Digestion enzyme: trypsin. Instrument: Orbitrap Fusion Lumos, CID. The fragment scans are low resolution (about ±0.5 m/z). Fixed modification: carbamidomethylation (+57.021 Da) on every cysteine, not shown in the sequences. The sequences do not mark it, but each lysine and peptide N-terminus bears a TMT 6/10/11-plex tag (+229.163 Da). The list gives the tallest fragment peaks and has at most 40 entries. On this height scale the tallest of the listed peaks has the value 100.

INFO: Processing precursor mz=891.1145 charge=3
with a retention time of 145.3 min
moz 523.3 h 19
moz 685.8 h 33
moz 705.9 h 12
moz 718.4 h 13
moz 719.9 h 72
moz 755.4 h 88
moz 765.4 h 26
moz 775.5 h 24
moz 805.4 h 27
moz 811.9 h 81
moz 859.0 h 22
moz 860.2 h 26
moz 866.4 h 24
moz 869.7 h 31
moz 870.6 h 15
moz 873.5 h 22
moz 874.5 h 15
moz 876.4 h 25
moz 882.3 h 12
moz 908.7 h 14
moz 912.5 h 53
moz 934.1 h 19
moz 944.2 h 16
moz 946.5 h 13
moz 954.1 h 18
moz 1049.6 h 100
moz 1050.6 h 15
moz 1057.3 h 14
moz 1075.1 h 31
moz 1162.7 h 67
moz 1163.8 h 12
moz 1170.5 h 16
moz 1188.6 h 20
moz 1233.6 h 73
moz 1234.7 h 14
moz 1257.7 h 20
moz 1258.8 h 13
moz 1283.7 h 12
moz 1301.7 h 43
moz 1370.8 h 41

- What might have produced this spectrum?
  DNVCSPGGATIHALHFLESGGFR
Probability: 99%

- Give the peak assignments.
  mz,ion
523.3,y5
765.4,y7
912.5,y8
1049.6,y9
1162.7,y10
1233.6,y11
1370.8,y12
685.8,y12^2
934.1,y18^2
718.4,b4
805.4,b5
1188.6,b10
1301.7,b11
719.9,b12^2
755.4,b13^2
811.9,b14^2
954.1,b16^2
1075.1,b18^2
1170.5,b10-18
1283.7,b11-18
1050.6,y9 isotope
1163.8,y10 isotope
1234.7,y11 isotope